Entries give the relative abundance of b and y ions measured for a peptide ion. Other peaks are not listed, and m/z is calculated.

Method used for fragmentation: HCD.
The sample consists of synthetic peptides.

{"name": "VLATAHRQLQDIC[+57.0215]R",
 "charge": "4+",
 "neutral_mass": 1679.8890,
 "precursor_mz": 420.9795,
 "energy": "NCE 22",
 "peakList": [[213.160,50,"b_2"],[335.150,20,"y_2"],[409.212,20,"y_9^3+"],[432.891,30,"y_10^3+"],[448.234,20,"y_3"],[466.574,90,"y_11^3+"],[490.253,999,"y_12^3+"],[527.947,749,"y_13^3+"],[544.785,30,"y_8^2+"],[563.261,30,"y_4"],[613.315,50,"y_9^2+"],[617.339,20,"b_11^2+"],[648.833,70,"y_10^2+"],[691.319,10,"y_5"],[699.357,60,"y_11^2+"],[734.875,20,"y_12^2+"]]}

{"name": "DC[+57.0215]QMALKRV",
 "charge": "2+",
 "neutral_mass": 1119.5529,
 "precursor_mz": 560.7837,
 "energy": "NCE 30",
 "peakList": [[118.086,40,"y_1"],[274.187,310,"y_2"],[276.065,609,"b_2"],[359.226,40,"y_6^2+"],[402.282,310,"y_3"],[404.123,559,"b_3"],[423.255,210,"y_7^2+"],[502.244,300,"b_8^2+"],[503.270,999,"y_8^2+"],[515.366,450,"y_4"],[535.164,170,"b_4"],[586.404,999,"y_5"],[606.201,140,"b_5"],[717.444,899,"y_6"],[719.285,40,"b_6"],[845.503,659,"y_7"]]}

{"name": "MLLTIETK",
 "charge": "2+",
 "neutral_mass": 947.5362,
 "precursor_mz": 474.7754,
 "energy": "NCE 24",
 "peakList": [[245.132,500,"b_2"],[248.160,80,"y_2"],[352.713,30,"y_6^2+"],[358.216,50,"b_3"],[377.203,40,"y_3"],[409.255,20,"y_7^2+"],[459.264,20,"b_4"],[490.287,80,"y_4"],[591.335,320,"y_5"],[704.419,999,"y_6"],[817.503,230,"y_7"]]}

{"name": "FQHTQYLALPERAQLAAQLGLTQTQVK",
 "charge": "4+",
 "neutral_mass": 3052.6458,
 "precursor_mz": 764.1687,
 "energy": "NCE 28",
 "peakList": [[147.113,80,"y_1"],[246.181,60,"y_2"],[374.240,50,"y_3"],[413.193,60,"b_3"],[459.727,30,"b_7^2+"],[475.287,150,"y_4"],[495.246,140,"b_8^2+"],[514.241,40,"b_4"],[551.788,90,"b_9^2+"],[561.958,20,"b_14^3+"],[599.653,30,"b_15^3+"],[600.314,30,"b_10^2+"],[603.346,130,"y_5"],[642.299,50,"b_5"],[704.394,519,"y_6"],[727.392,40,"b_19^3+"],[778.404,30,"b_13^2+"],[805.363,80,"b_6"],[817.478,170,"y_7"],[817.776,20,"b_22^3+"],[842.434,280,"b_14^2+"],[874.499,999,"y_8"],[894.145,20,"b_24^3+"],[898.976,320,"b_15^2+"],[918.447,70,"b_7"],[934.494,380,"b_16^2+"],[970.013,420,"b_17^2+"],[976.550,150,"y_18^2+"],[987.583,280,"y_9"],[989.484,270,"b_8"],[1034.042,569,"b_18^2+"],[1090.584,60,"b_19^2+"],[1102.568,190,"b_9"],[1115.642,30,"y_10"],[1119.095,120,"b_20^2+"]]}